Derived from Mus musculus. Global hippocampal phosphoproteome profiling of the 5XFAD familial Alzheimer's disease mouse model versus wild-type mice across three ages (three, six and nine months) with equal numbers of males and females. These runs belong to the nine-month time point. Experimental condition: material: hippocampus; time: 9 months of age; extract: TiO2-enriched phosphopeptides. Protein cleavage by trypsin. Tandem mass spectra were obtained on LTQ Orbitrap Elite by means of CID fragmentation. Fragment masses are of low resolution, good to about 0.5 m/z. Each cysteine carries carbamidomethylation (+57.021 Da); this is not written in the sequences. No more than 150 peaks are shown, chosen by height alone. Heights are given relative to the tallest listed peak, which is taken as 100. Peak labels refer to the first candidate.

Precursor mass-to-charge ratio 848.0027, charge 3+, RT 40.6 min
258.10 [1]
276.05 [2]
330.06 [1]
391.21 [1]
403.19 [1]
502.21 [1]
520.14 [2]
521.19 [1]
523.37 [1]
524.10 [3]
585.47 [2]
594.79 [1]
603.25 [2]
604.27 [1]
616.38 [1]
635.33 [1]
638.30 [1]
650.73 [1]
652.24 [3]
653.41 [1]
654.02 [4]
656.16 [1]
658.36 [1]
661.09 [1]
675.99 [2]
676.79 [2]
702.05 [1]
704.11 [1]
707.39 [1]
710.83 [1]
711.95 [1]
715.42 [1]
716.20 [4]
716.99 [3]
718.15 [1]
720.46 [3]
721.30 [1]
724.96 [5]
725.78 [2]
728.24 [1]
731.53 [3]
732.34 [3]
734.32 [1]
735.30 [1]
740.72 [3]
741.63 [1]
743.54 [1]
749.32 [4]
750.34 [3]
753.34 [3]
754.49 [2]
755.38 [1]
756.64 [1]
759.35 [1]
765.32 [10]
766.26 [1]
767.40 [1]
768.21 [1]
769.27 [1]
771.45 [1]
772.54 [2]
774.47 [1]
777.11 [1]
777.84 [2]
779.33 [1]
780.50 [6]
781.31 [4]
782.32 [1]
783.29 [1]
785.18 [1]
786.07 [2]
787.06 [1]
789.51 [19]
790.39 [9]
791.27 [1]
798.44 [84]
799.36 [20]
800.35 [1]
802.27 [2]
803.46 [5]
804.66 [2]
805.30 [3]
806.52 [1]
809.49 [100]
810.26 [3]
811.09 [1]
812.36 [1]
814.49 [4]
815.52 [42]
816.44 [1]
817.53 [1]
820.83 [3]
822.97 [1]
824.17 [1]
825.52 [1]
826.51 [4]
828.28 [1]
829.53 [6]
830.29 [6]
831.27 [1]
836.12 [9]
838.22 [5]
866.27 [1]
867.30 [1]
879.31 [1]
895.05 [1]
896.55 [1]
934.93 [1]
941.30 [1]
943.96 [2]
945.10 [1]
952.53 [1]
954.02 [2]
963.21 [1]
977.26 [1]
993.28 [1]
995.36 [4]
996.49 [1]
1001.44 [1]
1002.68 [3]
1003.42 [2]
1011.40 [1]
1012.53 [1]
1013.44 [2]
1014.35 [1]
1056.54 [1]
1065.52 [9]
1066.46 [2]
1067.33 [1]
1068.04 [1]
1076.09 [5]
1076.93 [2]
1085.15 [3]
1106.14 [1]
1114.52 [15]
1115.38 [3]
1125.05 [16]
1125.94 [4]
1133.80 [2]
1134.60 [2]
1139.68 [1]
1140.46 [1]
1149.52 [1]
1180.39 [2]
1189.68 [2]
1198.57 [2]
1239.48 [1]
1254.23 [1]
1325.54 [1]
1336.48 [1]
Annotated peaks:
- y2 +EK, 276.05
- y6, 802.27
- y10(2+), 652.24
- y12(2+) +PE, 765.32
- y15(2+) +EVE, 943.96
- y18(2+) +PED, 1114.52
- b9, 1013.44
- y10-H3PO4(2+), 603.25
- y18-H3PO4(2+), 1065.52
- b9-H2O, 995.36
- b19-H3PO4(2+), 1085.15
- b19-H2O(2+), 1125.05
- prec-H3PO4(3+), 815.52
- b9-H2O+i, 996.49
- b9+i, 1014.35
Call: EGKPEDEVEPEDEEKS[+79.9663]DEDEK (99%)
Elemental formula: C99H153N24O52P; Theoretical neutral mass: 2540.9803 Da; Error: +2.3 ppm; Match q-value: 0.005; From protein: Transcription elongation factor A protein-like 3 (Tceal3, Q8R0A5); Neutral mass: 2540.986 Da